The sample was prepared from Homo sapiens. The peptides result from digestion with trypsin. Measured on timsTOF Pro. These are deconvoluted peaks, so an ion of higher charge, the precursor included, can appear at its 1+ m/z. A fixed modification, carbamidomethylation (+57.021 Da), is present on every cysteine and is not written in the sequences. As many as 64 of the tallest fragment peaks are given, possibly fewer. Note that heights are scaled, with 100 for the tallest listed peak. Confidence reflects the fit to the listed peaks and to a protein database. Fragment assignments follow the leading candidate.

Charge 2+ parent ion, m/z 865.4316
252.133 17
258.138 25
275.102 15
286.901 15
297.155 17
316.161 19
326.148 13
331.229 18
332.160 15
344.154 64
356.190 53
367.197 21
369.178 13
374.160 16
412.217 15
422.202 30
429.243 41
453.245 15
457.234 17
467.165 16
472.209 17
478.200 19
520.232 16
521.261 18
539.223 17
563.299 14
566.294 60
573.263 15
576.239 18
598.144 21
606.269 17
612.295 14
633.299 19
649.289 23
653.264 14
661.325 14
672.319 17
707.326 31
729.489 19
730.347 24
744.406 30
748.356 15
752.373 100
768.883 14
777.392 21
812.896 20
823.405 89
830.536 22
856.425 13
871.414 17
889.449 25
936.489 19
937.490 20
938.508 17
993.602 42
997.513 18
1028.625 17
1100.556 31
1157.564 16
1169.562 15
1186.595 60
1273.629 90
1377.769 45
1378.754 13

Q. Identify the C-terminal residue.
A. Lysine, i.e. K.

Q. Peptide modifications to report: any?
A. No modifications to list.

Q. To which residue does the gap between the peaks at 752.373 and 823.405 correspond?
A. Delta = 71.032; match: alanine (A) (residue mass 71.037).

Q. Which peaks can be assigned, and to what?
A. 566.294 (y4), 752.373 (y5 +W), 823.405 (y6 +A), 936.489 (y7 +L), 1186.595 (y9 +SY), 1273.629 (y10 +S), 344.154 (b4), 457.234 (b5 +I), 1169.562 (y9-NH3), 777.392 (y13-H2O²⁺), 326.148 (b4-H2O), 889.449 (b9-H2O), 316.161 (a4), 429.243 (a5), 856.425 (prec-H2O²⁺), 606.269 (int WYQQ), 937.490 (y7+i)

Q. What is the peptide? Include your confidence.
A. ASQGISSYLAWYQQK, high